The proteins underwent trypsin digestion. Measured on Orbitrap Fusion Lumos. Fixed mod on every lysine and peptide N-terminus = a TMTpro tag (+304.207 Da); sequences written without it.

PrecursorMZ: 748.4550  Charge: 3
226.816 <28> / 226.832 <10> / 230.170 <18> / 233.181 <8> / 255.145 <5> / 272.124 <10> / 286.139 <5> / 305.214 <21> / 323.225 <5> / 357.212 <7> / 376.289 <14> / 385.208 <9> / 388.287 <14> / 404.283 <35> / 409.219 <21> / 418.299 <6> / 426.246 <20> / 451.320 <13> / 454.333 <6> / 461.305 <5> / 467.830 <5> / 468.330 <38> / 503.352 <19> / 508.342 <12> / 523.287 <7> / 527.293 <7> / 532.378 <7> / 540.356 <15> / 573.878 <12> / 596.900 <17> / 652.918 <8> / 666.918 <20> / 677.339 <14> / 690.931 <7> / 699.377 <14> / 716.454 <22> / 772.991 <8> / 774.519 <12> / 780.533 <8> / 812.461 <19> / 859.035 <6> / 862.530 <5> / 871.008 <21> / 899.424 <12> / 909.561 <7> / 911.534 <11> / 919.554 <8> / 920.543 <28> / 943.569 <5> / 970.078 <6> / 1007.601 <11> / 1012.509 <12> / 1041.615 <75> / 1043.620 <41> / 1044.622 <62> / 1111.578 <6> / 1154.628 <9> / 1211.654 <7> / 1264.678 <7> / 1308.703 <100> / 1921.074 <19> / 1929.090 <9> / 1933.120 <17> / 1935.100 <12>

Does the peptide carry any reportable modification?
None to report.

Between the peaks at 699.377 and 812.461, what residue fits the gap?
Observed difference: 113.084. Matching residue: leucine or isoleucine (L/I). Residue mass: 113.084.

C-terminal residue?
Arginine [R].

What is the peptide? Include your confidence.
VVKPGGWVITATPGPR [0.99]

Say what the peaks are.
255.145: y2-NH3; 305.214: intact tag; 376.289: a1; 404.283: b1; 409.219: y4-NH3; 426.246: y4; 468.330: b3++; 503.352: b2; 508.342: b4-NH3++; 527.293: y5; 532.378: int VK; 573.878: b6++; 666.918: b7++; 699.377: y7; 716.454: b8++; 772.991: b9++; 812.461: y8; 859.035: b11++; 871.008: y14++; 909.561: b12++; 911.534: y9; 920.543: y15++; 1154.628: y11; 1211.654: y12; 1308.703: y13

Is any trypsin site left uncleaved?
No site was missed.

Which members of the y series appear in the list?
y4, y5, y7, y8, y9, y11, y12, y13, y14 and y15.